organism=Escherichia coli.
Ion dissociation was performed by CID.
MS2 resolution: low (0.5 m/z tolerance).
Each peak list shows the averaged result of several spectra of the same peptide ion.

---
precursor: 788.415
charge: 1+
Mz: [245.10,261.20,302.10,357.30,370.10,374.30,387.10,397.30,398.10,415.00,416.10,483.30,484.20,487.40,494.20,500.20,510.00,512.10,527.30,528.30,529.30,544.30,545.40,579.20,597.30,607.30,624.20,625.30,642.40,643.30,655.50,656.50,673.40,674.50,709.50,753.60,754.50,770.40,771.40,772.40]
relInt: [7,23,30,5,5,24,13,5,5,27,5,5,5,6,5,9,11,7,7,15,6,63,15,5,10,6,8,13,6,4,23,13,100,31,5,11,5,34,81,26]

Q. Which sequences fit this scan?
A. DEGLLNK
Posterior probability: 0.99
Other contenders: nothing close

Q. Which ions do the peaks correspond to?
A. y2 261.20, y3 374.30, y5 544.30, y6 673.40, b3 302.10, b5 528.30, a5 500.20, prec-18 770.40, prec-17 771.40, b5 isotope 529.30, y5 isotope 545.40, y6 isotope 674.50

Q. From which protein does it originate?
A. L-cystine-binding protein TcyJ (tcyJ, P0AEM9), residues 30 to 36.

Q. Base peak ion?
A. Assignment for m/z 673.40: y6, i.e. the last 6 residues (EGLLNK), charge 1+.

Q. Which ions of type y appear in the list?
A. y2, y3, y5 and y6.